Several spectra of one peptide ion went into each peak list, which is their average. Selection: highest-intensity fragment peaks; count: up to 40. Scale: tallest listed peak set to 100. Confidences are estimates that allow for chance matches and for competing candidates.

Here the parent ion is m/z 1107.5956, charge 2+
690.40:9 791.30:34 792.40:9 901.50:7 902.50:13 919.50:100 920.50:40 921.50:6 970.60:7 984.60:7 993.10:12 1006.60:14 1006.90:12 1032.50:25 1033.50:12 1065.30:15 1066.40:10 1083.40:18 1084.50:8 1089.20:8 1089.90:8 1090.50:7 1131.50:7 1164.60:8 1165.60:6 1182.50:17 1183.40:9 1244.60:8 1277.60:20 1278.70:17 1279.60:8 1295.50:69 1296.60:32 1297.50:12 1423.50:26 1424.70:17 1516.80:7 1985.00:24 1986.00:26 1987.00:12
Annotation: y8 at 919.50; b13 at 1295.50; y8 isotope at 920.50; y7 at 791.30; b13 isotope at 1296.60; b19 isotope at 1986.00; b14 at 1423.50; y9 at 1032.50; b19 at 1985.00; b13-H2O at 1277.60; b11 at 1083.40; b12 at 1182.50; b14 isotope at 1424.70; b11-H2O at 1065.30; y19^2 at 1006.60; b19^2 at 993.10; y9 isotope at 1033.50; b11-H2O isotope at 1066.40; b12 isotope at 1183.40; y7 isotope at 792.40; b11 isotope at 1084.50; b12-H2O at 1164.60; y11 at 1244.60; y10 at 1131.50; y14 at 1516.80; b10 at 970.60; y8-H2O at 901.50
Rank 1: MAPALLTGNTIVIKPSEFTPN
Probability: 90%
Other candidates: none
Theoretical neutral mass: 2213.1766 Da
Taxon: Escherichia coli

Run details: The sample was sourced from Escherichia coli. Fragmented by CID. Fragments were measured at unit resolution, so match them within 0.5 m/z.